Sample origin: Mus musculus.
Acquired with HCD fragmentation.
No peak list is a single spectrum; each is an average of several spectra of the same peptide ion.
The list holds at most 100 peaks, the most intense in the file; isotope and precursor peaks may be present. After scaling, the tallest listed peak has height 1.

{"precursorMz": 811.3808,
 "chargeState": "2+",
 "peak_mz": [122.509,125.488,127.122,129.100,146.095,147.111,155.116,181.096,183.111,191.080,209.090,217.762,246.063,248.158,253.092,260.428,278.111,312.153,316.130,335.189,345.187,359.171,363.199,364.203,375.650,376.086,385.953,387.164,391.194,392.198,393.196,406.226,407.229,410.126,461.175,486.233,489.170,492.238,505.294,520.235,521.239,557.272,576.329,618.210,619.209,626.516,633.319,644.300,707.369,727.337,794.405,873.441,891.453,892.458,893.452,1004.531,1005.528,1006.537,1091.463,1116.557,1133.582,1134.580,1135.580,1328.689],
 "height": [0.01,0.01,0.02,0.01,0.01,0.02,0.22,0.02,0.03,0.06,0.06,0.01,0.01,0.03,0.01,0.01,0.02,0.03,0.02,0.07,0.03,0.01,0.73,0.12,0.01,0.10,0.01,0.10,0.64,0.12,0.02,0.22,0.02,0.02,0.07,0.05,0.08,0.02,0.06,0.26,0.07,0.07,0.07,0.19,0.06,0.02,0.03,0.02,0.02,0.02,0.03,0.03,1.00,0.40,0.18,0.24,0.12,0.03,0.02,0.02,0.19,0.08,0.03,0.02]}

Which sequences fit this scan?
Q[-17.0265]PS[+79.9663]IELPSMAVASTK (prob. 99%)

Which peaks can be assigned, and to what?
[(129.100, "y1-H2O"), (147.111, "y1"), (181.096, "a2"), (191.080, "b2-H2O"), (209.090, "b2"), (248.158, "y2"), (278.111, "b3-H3PO4"), (316.130, "PSM internal"), (335.189, "y3"), (376.086, "b3"), (387.164, "PSMA internal"), (391.194, "b4-H3PO4"), (392.198, "b4-H3PO4 isotope"), (393.196, "b4-H3PO4 2nd isotope"), (406.226, "y4"), (407.229, "y4 isotope"), (410.126, "S[+79.9663]IE internal"), (461.175, "a4"), (486.233, "PSMAV internal"), (489.170, "b4"), (505.294, "y5"), (520.235, "b5-H3PO4"), (521.239, "b5-H3PO4 isotope"), (557.272, "PSMAVA internal"), (576.329, "y6"), (618.210, "b5"), (619.209, "b5 isotope"), (633.319, "b6-H3PO4"), (707.369, "y7"), (794.405, "y8"), (873.441, "y9-H2O"), (891.453, "y9"), (892.458, "y9 isotope"), (893.452, "y9 2nd isotope"), (1004.531, "y10"), (1005.528, "y10 isotope"), (1006.537, "y10 2nd isotope"), (1116.557, "y11-NH3"), (1133.582, "y11"), (1134.580, "y11 isotope"), (1135.580, "y11 2nd isotope")]

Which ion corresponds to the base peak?
m/z 891.453 is due to y9, that is, the last 9 residues (PSMAVASTK), charge 1+.

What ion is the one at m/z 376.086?
The ion at m/z 376.086 is b3, corresponding to the first 3 residues (QPS), charge 1+.

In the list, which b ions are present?
b2, b3, b4 and b5.